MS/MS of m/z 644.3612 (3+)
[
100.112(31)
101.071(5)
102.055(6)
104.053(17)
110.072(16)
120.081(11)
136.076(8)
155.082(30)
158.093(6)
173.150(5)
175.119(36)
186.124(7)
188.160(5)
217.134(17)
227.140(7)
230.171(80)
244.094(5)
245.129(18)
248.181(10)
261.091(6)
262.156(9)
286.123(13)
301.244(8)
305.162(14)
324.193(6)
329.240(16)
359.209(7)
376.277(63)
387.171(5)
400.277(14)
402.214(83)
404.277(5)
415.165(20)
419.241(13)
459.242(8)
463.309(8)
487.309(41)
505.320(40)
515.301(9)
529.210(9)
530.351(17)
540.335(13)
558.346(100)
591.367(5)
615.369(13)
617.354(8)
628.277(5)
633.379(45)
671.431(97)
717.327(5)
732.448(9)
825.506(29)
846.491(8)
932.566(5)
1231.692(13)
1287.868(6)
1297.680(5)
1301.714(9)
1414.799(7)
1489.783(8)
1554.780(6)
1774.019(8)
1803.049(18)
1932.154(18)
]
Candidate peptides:
1. (tmt)-VASALPGMENVQEK(tmt), 99%
Modified residues: a TMT 6/10/11-plex tag on the N-terminus and a TMT 6/10/11-plex tag on K14
Elemental formula: C78[13C]8H145N19[15N]2O26S
Theoretical neutral mass: 1930.0599 Da
Precursor error: +0.9 ppm
Cleavages seen: 11 of 13
Protein: Ras-related protein Rab-6B (RAB6B, Q9NRW1)
Annotated peaks:
101.071: Imm-Q
102.055: Imm-E
104.053: Imm-M
155.082: internal PG
230.171: whole tag
244.094: internal EN
261.091: internal ME
286.123: internal PGM
301.244: a1
329.240: b1
376.277: y1
400.277: b2
415.165: internal PGME
487.309: b3
505.320: y2
529.210: internal PGMEN
530.351: a4
540.335: b4-H2O
558.346: b4
615.369: y3-H2O
628.277: internal PGMENV
633.379: y3
671.431: b5
732.448: y4
825.506: b7
846.491: y5

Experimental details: This one is from Homo sapiens. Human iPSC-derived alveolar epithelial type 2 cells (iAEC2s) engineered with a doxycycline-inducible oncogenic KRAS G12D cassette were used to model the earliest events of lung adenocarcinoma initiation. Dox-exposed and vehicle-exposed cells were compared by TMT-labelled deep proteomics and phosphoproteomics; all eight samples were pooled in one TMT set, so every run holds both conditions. Sample details: strain: iPSC line with NKX2-1 GFP and SFTPC tdTomato reporters; material: iPSC-derived alveolar epithelial type 2 cells; genotype: doxycycline-inducible KRAS G12D in AAVS1; extract: whole proteome; tmt mix: doxycycline vs vehicle. Proteins were subjected to digestion with trypsin. Instrument of acquisition: Q Exactive HF-X. Fragment m/z values are singly charged equivalents where a charge could be assigned, and as recorded otherwise.